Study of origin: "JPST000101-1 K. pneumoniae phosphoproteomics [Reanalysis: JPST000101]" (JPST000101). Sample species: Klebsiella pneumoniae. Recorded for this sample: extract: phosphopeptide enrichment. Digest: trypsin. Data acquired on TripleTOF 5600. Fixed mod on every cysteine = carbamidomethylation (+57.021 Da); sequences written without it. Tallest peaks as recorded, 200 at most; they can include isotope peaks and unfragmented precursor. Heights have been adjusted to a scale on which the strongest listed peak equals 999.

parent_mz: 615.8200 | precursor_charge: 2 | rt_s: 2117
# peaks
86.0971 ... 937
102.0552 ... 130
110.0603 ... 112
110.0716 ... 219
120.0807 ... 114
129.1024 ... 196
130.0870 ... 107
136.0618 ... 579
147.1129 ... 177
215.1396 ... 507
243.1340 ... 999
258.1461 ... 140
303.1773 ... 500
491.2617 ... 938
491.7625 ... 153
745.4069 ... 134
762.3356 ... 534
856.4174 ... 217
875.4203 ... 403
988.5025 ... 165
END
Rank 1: IEIITEDNQR - 80% or IELITEDNQR - 10%
The sequence fits with Ile and with Leu.
Ion assignments for the leading candidate: L/I immonium = 86.10, E immonium = 102.06, a2 = 215.14, b2 = 243.13, y2 = 303.18, y6 = 762.34, y7 = 875.42, y8 = 988.50